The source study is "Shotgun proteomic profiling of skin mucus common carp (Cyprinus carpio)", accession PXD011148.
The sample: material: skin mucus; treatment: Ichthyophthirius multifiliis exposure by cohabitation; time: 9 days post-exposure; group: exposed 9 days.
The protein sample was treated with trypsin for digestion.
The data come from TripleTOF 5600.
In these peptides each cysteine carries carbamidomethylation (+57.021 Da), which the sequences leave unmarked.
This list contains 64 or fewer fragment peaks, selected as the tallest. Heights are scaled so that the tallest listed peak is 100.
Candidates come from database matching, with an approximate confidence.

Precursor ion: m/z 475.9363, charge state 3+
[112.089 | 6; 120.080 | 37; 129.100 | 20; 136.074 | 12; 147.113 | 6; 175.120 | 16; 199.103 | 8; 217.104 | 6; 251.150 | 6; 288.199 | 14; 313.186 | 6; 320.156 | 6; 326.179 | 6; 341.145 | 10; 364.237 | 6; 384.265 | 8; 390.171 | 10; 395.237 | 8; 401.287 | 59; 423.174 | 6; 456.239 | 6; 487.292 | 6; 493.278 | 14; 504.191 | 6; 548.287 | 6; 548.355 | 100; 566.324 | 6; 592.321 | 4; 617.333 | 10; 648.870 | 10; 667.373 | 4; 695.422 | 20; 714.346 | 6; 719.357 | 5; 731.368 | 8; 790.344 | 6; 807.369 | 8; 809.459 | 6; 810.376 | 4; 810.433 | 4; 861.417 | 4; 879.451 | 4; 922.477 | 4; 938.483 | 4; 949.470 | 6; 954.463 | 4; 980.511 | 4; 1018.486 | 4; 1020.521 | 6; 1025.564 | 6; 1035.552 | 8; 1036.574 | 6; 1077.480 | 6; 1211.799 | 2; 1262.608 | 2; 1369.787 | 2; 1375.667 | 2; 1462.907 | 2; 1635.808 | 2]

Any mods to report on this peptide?
No modifications to list.

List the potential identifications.
1) VKYPENFFLLR (prob. 99%)

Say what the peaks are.
548.355 -> y4, 401.287 -> y3, 120.080 -> imm. F, 695.422 -> y5, 175.120 -> y1, 288.199 -> y2, 136.074 -> imm. Y, 341.145 -> PEN internal, 617.333 -> b5, 731.368 -> b6, 1035.552 -> y8, 384.265 -> y3-NH3, 809.459 -> y6, 714.346 -> b6-NH3, 861.417 -> b7-NH3

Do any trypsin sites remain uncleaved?
Cleavage did not occur after K2; the total is 1.

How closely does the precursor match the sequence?
The calculated m/z equals 475.9345; accordingly, the error equals +3.8 ppm.

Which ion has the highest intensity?
m/z 548.355 corresponds to y4, i.e. the last 4 residues (FLLR), charge 1+.